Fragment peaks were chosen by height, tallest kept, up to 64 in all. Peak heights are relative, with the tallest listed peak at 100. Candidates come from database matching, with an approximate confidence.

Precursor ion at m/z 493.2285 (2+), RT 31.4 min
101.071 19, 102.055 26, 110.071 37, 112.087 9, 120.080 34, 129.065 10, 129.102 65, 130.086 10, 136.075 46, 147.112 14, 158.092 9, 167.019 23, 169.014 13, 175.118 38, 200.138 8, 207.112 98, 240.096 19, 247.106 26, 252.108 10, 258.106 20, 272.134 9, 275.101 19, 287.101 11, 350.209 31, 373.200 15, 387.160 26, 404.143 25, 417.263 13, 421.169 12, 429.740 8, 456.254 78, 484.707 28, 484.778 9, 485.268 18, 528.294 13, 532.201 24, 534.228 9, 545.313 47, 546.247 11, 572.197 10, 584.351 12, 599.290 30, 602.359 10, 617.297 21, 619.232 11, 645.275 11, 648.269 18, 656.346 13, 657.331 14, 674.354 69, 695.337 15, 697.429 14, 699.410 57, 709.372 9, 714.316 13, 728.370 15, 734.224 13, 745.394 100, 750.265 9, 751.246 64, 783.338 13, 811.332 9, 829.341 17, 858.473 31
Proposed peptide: RDDFNYR
Conf.: high
Modifications: none; Elemental formula: C42H60N14O14; Calculated mass: 984.4413 Da; Error: +1.1 ppm; Intensity explained: 20%; Bonds covered: 6 of 6; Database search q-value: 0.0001; From protein: Glutaredoxin (grx, Q9KSW0); Protein positions: 28-34; Organism: Vibrio cholerae; Measured neutral mass: 984.442 Da; Order not shown by the fragments: none
Ion assignments: 112.087 is imm. R-NH3; 120.080 is imm. F; 136.075 is imm. Y; 158.092 is y1-NH3+; 175.118 is y1+; 272.134 is b2+; 387.160 is b3+; 484.707 is prec-NH3++; 534.228 is b4+; 599.290 is y4+; 648.269 is b5+; 714.316 is y5+; 783.338 is a6+; 811.332 is b6+; 829.341 is y6+

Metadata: The sample comes from Vibrio cholerae O1 biovar El Tor str. N16961. Experimental condition: material: cell lysate immunoprecipitate; genotype: wild type with SPA-tagged vcdP over-expression plasmid; treatment: anti-FLAG pull-down; medium: LB; time: mid-log phase. Proteolysis was carried out with trypsin. Fragment spectra were generated by HCD and measured on Q Exactive Plus.